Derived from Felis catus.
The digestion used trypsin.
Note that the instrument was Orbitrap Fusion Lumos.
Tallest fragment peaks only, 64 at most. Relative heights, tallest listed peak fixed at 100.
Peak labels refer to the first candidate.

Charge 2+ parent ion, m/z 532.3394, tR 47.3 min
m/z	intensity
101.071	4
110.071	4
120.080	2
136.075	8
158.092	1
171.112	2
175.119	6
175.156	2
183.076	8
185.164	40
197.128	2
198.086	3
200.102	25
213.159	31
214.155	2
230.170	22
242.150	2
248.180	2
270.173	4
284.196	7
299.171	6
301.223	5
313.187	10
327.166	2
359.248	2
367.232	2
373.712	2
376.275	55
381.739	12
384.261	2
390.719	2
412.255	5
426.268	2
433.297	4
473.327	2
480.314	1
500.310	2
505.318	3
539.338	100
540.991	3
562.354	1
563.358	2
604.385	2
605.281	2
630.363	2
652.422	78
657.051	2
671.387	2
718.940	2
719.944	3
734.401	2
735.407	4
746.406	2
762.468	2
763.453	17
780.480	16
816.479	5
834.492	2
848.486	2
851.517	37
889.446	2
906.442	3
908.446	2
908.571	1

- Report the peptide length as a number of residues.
  Residue count: 7.

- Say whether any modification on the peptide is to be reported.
  Yes; a TMT 6/10/11-plex tag on K7.

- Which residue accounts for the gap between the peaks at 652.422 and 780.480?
  The separation is 128.058, consistent with glutamine (Q) at residue mass 128.059.

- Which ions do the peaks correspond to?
  376.275 y1 +K[TMT6plex]; 539.338 y2 +Y; 652.422 y3 +L; 780.480 y4 +Q; 851.517 y5 +A; 213.159 b2 +LV; 284.196 b3 +A; 412.255 b4 +Q; 359.248 y1-NH3; 762.468 y4-H2O; 763.453 y4-NH3; 834.492 y5-NH3; 185.164 a2; 384.261 a4; 171.112 internal VA; 200.102 internal AQ; 214.155 internal QL-CO; 242.150 internal QL; 299.171 internal VAQ; 313.187 internal AQL; 101.071 immonium Q; 136.075 immonium Y; 230.170 whole tag

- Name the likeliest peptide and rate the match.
  LVAQLYK[TMT6plex] (confident)

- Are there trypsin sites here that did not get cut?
  No missed cleavages.